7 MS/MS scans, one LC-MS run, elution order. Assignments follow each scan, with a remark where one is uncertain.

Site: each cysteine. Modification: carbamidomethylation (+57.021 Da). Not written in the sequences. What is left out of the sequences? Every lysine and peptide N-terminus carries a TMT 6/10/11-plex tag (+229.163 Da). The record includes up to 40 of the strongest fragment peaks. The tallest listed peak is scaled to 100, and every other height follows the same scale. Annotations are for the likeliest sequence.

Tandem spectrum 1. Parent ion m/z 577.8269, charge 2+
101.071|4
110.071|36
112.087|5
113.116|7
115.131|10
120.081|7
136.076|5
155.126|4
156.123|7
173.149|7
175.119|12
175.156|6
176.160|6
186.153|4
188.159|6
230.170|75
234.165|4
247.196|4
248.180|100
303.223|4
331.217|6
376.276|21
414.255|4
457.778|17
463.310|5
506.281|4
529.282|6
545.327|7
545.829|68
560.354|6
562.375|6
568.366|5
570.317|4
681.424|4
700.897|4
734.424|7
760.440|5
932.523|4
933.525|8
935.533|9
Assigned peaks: none made
Proposed peptides: unidentified

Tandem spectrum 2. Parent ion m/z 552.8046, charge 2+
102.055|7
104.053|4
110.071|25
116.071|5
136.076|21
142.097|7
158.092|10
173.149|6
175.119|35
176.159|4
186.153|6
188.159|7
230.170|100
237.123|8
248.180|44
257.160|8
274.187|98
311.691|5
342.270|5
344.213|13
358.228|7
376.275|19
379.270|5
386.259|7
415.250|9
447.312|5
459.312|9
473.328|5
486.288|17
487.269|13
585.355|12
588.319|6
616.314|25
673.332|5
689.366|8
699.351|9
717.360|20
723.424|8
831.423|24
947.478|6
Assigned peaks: [(175.119, "y1"), (274.187, "y2"), (344.213, "b1"), (415.250, "b2"), (486.288, "b3"), (585.355, "b4"), (831.423, "b6"), (158.092, "y1-NH3"), (257.160, "y2-NH3"), (673.332, "y6-NH3"), (104.053, "immonium M"), (230.170, "cleaved tag")]
Proposed peptides:
1. NAAVMDVR, probability 85%

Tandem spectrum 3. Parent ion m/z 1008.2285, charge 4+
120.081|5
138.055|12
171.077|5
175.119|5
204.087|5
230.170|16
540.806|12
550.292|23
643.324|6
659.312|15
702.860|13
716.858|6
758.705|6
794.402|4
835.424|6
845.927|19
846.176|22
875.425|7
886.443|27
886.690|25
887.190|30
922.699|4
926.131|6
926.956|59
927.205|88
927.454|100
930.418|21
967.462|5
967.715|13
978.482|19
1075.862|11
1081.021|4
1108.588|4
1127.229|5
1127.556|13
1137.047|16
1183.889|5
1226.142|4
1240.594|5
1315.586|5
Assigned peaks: none made
Proposed peptides: not identified

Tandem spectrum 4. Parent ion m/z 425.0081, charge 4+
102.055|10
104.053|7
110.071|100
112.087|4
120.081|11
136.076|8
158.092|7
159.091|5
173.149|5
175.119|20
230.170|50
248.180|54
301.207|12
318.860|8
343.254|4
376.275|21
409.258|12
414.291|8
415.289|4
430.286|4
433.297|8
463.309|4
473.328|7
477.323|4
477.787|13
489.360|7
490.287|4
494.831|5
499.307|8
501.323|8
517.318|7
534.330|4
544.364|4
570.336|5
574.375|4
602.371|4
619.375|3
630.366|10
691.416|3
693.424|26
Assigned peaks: none made
Proposed peptides: no reliable match

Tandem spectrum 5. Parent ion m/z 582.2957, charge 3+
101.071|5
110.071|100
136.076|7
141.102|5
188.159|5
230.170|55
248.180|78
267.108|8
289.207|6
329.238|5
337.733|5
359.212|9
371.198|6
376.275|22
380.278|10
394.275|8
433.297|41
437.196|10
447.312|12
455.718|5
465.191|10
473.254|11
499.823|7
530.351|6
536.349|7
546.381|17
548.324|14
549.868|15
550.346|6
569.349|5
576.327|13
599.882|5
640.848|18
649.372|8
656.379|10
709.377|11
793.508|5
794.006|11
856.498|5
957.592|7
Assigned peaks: none made
Proposed peptides: no peptide assigned

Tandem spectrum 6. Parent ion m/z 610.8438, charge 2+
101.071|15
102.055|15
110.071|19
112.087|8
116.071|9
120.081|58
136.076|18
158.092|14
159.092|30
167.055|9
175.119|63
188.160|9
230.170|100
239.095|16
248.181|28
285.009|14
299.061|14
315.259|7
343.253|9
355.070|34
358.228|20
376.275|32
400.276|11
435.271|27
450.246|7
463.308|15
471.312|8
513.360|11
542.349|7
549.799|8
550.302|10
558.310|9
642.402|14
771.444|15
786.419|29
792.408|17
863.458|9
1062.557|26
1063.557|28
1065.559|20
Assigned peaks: [(175.119, "y1"), (435.271, "y3"), (550.302, "y4"), (863.458, "y7"), (358.228, "b1"), (471.312, "b2"), (542.349, "b3"), (786.419, "b5"), (158.092, "y1-NH3"), (101.071, "immonium Q"), (102.055, "immonium E"), (112.087, "immonium R-NH3"), (120.081, "immonium F"), (230.170, "cleaved tag")]
Proposed peptides:
1. QLAEDFLR, probability 85%

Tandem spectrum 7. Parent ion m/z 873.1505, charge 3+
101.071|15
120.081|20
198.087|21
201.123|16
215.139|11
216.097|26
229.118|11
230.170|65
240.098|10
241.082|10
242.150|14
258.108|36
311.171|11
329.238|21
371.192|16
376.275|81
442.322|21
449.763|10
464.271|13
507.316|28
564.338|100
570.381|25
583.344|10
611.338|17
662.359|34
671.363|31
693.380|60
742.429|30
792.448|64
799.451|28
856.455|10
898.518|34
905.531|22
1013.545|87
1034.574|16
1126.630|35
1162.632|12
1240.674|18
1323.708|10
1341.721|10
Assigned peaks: none made
Proposed peptides: unidentified

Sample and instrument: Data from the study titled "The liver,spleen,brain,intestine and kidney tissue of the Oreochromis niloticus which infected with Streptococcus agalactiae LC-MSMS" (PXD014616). The sample under study is from Oreochromis niloticus niloticus. Recorded for this sample: fraction: 10. Enzymatic digestion was performed using trypsin. Fragmentation was carried out by HCD, with Q Exactive as the instrument.